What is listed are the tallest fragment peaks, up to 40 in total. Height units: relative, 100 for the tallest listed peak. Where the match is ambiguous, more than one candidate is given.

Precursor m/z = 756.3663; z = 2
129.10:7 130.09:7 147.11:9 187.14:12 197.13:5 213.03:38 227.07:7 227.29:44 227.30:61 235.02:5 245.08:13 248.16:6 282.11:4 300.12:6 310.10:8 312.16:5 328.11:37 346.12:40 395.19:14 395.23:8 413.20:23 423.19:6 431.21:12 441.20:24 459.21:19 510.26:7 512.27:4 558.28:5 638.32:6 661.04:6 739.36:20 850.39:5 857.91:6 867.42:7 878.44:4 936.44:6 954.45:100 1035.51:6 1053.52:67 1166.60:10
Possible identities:
#1 EDTIVSQTQDFTK | 99%
Formula: C64H102N16O26
Theoretical neutral mass: 1510.7151 Da
Error: +1.9 ppm
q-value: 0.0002
From protein: Platelet endothelial cell adhesion molecule (PECAM1, P16284)
Taxon: Homo sapiens
Observed mass: 1510.718 Da
Marked peaks:
129.10 7 y1-H2O
130.09 7 y1-NH3
147.11 9 y1
187.14 12 unknown
197.13 5 unknown
213.03 38 unknown
227.07 7 b2-H2O
227.29 44 unknown
227.30 61 unknown
235.02 5 unknown
245.08 13 b2
248.16 6 y2
282.11 4 unknown
300.12 6 unknown
310.10 8 unknown
312.16 5 unknown
328.11 37 b3-H2O
346.12 40 b3
395.19 14 unknown
395.23 8 y3
413.20 23 unknown
423.19 6 unknown
431.21 12 a4
441.20 24 b4-H2O
459.21 19 b4
510.26 7 y4
512.27 4 unknown
558.28 5 b5
638.32 6 y5
661.04 6 unknown
739.36 20 y6
850.39 5 y7-NH3
857.91 6 unknown
867.42 7 y7
878.44 4 unknown
936.44 6 y8-H2O
954.45 100 y8
1035.51 6 y9-H2O
1053.52 67 y9
1166.60 10 y10

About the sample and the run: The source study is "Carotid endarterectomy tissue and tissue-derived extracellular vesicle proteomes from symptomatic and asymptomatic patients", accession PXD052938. Source organism: Homo sapiens. The digestion used trypsin. Instrument = Orbitrap Exploris 480; fragmentation = HCD.